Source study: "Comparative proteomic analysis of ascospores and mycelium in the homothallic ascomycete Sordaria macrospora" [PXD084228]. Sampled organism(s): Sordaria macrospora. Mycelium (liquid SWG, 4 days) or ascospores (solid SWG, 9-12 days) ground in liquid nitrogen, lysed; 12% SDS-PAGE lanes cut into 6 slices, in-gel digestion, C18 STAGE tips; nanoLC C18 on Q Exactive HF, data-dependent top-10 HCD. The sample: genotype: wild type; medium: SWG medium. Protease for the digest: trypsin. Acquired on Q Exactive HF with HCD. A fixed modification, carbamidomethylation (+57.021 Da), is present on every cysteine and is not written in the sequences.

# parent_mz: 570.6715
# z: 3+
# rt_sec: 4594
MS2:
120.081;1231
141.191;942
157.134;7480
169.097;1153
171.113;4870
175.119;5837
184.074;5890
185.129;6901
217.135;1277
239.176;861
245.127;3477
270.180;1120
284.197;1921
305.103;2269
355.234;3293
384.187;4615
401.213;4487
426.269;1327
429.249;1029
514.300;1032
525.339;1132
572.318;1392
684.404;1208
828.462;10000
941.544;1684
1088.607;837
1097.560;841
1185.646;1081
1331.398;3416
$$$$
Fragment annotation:
  175.119 y1
  401.213 y3
  514.300 y4
  684.404 y6
  828.462 y8
  941.544 y9
  1088.607 y10
  185.129 b2
  284.197 b3
  355.234 b4
  525.339 b6
  384.187 y3-NH3
  157.134 a2
  169.097 AP internal
  171.113 VA internal
  217.135 PF-CO internal
  245.127 PF internal
  270.180 VAV internal
  429.249 APFI internal
  120.081 imm. F
Potential peptides:
#1 ALVAVAPFIGSIGLPER - confident
Calculated mass: 1708.9876 Da
Explained intensity: 78%
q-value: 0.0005
From protein: eIF-2-alpha kinase activator GCN1 (SMACR_07644, A0A8S8ZWV6)
Taxon: Sordaria macrospora
Precursor neutral mass: 1708.993 Da
Order not shown by the fragments: A1-L2, V5-A6, G10-S11, I12-G13, P15-E16